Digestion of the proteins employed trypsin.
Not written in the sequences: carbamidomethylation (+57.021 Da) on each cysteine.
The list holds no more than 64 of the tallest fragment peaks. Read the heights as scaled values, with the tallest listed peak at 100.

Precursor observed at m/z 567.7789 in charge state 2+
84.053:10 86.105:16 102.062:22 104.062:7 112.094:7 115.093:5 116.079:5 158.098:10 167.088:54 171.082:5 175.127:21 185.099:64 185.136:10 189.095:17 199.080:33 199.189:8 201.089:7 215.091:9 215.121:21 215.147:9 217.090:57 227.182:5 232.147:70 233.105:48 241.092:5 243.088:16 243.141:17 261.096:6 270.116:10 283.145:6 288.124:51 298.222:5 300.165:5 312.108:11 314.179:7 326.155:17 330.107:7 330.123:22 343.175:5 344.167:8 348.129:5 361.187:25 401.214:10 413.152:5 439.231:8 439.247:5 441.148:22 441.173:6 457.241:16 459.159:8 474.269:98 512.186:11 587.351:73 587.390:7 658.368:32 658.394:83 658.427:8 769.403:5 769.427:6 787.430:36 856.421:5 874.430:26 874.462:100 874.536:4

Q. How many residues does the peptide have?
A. The peptide has 10 residues.

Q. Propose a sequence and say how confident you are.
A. EMSEAILEGR
Match probability: 0.99

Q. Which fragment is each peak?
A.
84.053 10 ?
86.105 16 ?
102.062 22 ?
104.062 7 ?
112.094 7 ?
115.093 5 ?
116.079 5 ?
158.098 10 ?
167.088 54 ?
171.082 5 ?
175.127 21 ?
185.099 64 ?
185.136 10 ?
189.095 17 ?
199.080 33 ?
199.189 8 ?
201.089 7 ?
215.091 9 ?
215.121 21 ?
215.147 9 ?
217.090 57 ?
227.182 5 ?
232.147 70 ?
233.105 48 ?
241.092 5 ?
243.088 16 ?
243.141 17 ?
261.096 6 ?
270.116 10 ?
283.145 6 ?
288.124 51 ?
298.222 5 ?
300.165 5 ?
312.108 11 ?
314.179 7 ?
326.155 17 ?
330.107 7 b3-H2O
330.123 22 ?
343.175 5 y3-H2O
344.167 8 ?
348.129 5 b3
361.187 25 y3
401.214 10 ?
413.152 5 ?
439.231 8 ?
439.247 5 ?
441.148 22 ?
441.173 6 ?
457.241 16 y4-NH3
459.159 8 b4-H2O
474.269 98 y4
512.186 11 ?
587.351 73 y5
587.390 7 ?
658.368 32 ?
658.394 83 y6
658.427 8 ?
769.403 5 ?
769.427 6 y7-H2O
787.430 36 y7
856.421 5 ?
874.430 26 ?
874.462 100 y8
874.536 4 ?

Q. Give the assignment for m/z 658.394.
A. m/z 658.394 is y6: the last 6 residues (AILEGR), charge 1+.

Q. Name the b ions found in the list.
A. b3.